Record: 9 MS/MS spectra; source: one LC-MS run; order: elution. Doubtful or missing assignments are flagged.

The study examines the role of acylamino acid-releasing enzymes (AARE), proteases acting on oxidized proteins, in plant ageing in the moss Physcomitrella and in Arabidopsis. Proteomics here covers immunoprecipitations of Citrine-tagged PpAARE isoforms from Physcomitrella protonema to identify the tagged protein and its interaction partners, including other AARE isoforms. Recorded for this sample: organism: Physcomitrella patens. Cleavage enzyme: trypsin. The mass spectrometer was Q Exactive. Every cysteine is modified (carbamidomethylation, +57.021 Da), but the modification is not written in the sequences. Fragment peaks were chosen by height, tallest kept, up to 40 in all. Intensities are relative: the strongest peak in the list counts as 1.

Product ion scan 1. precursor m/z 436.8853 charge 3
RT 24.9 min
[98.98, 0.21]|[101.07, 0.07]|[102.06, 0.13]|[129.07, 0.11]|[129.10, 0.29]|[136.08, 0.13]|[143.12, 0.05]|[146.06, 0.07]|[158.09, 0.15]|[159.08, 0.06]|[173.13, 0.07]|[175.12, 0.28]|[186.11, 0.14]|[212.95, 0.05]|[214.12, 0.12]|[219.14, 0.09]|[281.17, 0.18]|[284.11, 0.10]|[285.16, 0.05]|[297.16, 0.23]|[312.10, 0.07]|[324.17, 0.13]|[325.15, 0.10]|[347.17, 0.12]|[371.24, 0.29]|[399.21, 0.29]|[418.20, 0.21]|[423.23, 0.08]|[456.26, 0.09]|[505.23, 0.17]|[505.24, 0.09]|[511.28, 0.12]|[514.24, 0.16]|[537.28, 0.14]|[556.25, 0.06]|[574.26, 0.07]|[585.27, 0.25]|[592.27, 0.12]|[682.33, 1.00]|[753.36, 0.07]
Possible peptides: unassigned
Seems to contain ions of: QGGVVNAPADHSR/3 at m/z 436.55, with y1 = 175.12 | y3 = 399.21 | y4 = 514.24 | y5 = 585.27 | y6 = 682.33 | y7 = 753.36

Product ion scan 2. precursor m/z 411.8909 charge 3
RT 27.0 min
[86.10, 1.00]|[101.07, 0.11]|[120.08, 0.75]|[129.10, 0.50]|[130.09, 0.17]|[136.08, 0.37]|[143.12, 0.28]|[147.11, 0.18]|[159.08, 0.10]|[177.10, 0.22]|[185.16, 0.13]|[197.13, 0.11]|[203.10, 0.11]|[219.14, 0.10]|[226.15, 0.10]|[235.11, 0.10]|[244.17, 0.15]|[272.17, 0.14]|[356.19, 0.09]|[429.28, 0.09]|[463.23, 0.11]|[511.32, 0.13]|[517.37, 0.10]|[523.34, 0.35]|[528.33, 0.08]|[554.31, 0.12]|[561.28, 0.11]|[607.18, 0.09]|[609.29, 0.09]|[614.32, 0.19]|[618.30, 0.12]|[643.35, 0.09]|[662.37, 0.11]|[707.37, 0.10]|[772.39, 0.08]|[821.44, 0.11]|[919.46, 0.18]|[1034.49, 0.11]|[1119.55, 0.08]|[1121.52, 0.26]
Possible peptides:
1. INDTKDLMKR [0.40]
Fragment assignments: y5 = 662.37 | imm. L/I = 86.10
Probably mixed in: LSDFEDRQPK/3 at m/z 412.21, with y1 = 147.11 | y2 = 244.17 | y4 = 528.33 | y5 = 643.35 | y6 = 772.39 | y7 = 919.46 | y8 = 1034.49 | y9 = 1121.52

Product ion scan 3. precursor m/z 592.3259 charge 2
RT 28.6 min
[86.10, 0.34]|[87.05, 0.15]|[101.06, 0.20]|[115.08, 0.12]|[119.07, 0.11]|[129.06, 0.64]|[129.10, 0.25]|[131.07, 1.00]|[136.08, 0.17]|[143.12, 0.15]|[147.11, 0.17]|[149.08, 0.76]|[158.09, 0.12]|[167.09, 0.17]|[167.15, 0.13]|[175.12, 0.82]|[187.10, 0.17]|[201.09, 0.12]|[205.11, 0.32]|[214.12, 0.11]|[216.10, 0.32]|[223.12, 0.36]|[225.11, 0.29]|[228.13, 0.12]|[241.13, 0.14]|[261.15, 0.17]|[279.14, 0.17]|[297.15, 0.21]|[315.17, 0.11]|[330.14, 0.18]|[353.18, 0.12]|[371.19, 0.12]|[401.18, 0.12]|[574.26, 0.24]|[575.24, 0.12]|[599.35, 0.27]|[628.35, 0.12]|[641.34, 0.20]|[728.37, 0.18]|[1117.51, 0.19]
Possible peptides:
1. TNLQQPQINK [0.40]
Fragment assignments: y1 = 147.11 | y5 = 599.35 | b2 = 216.10 | y1-H2O = 129.10 | imm. L/I = 86.10

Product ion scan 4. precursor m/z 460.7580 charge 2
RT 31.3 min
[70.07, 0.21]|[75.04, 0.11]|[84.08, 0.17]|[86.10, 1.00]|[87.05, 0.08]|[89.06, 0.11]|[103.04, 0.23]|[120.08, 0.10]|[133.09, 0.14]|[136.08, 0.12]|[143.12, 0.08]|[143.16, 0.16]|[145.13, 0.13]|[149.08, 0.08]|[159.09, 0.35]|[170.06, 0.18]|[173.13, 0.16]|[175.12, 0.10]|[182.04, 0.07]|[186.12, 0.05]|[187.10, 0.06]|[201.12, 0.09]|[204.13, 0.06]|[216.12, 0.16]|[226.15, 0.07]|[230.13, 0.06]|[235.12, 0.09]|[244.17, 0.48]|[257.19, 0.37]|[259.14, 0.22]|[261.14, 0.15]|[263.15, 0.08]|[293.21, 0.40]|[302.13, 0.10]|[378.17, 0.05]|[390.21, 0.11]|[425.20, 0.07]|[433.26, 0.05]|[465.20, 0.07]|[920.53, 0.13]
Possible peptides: no peptide assigned

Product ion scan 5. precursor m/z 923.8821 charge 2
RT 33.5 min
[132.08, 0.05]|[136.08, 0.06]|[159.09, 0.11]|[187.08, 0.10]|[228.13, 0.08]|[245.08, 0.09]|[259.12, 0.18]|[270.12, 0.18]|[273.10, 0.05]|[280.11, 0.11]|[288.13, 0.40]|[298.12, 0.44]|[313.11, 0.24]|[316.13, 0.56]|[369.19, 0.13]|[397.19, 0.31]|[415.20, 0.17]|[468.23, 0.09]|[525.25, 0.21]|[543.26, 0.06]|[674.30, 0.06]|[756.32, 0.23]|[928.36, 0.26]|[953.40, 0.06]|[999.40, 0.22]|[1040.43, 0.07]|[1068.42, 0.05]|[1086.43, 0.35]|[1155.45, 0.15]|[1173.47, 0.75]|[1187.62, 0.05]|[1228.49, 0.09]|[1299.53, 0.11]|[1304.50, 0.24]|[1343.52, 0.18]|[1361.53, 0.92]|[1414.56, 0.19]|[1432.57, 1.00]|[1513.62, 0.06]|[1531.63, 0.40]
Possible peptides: not identified

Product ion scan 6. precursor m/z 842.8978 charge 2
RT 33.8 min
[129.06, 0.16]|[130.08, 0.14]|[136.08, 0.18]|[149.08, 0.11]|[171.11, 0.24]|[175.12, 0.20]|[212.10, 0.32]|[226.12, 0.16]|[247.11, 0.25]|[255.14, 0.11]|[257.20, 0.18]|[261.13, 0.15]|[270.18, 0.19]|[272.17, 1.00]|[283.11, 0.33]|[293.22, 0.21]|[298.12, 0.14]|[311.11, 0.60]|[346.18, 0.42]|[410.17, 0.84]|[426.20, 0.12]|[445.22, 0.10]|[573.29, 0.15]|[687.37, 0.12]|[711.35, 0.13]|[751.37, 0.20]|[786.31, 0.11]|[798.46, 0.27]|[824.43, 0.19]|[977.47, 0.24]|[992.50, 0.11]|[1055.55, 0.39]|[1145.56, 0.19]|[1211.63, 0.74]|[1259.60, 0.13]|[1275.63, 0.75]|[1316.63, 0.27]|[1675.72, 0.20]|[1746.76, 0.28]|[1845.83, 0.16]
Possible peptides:
1. M(+15.99)YVPAQEVGDM(+15.99)ALTK [0.60]
Fragment assignments: y7 = 751.37 | y12 = 1275.63 | b2 = 311.11 | b3 = 410.17 | y7-CH4SO = 687.37 | y12-CH4SO = 1211.63 | b2-CH4SO = 247.11 | b3-CH4SO = 346.18 | a2 = 283.11 | PAQE internal = 426.20 | imm. Y = 136.08
Probably mixed in: VAVVGGGPAGGCAAETLAK/2 at m/z 842.93, with b2 = 171.11 | b3 = 270.18 | y10 = 977.47 | y12 = 1145.56 | y14 = 1259.60 | y15 = 1316.63

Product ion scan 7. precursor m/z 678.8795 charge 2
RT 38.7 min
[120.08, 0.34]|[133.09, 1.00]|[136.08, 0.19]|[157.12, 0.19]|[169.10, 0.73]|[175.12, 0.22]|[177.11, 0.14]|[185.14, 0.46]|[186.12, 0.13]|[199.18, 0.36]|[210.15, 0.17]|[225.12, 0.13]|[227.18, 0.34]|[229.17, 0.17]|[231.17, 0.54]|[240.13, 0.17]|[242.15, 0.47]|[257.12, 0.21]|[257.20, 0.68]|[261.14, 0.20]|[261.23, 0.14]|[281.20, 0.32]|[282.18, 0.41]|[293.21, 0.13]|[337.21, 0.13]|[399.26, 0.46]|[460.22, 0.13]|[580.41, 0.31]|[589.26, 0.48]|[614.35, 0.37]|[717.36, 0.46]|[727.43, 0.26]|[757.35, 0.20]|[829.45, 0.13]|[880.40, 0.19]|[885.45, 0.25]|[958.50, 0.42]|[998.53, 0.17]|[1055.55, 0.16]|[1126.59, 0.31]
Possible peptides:
1. IQKPSFGAEPALV [0.85]
Calculated mass: 1355.7449 Da
Bonds covered: 5 of 12
Stretches of unproven order: I1-Q2, K3-A8, L12-V13
Fragment assignments: y2 = 231.17 | y4 = 399.26 | b2 = 242.15 | b8 = 829.45 | b9 = 958.50 | b10 = 1055.55 | b11 = 1126.59 | b2-NH3 = 225.12 | PAL internal = 282.18 | PSFGA internal = 460.22 | PSFGAE internal = 589.26 | imm. F = 120.08

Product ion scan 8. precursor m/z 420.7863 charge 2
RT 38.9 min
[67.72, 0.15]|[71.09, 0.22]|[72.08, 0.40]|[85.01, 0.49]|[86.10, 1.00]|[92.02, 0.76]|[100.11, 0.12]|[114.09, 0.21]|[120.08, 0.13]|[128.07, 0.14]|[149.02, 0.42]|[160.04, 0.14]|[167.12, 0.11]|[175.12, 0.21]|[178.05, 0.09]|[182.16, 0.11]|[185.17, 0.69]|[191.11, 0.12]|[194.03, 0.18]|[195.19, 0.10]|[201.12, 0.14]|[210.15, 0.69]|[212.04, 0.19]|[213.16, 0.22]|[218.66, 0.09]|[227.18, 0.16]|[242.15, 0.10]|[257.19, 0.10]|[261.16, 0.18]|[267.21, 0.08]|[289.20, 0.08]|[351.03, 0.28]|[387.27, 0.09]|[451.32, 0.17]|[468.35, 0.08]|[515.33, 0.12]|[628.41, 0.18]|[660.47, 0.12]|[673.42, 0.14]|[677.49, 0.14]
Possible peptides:
1. LVIQLVR [0.70]
Fragment assignments: y1 = 175.12 | y3 = 387.27 | y4 = 515.33 | y5 = 628.41 | b2 = 213.16 | a2 = 185.17 | imm. V = 72.08 | imm. L/I = 86.10

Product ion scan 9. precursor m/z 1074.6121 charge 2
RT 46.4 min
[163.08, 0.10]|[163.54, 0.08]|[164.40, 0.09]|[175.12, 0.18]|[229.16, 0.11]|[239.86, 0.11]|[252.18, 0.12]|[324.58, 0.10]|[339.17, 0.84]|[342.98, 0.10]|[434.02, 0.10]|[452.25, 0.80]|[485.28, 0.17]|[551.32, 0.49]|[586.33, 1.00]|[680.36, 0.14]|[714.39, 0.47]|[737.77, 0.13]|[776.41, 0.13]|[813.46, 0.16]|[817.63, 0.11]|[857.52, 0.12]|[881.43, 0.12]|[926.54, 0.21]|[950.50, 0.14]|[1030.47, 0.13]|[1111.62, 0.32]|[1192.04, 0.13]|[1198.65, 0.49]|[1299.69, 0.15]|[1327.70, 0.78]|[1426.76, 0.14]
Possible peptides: no peptide assigned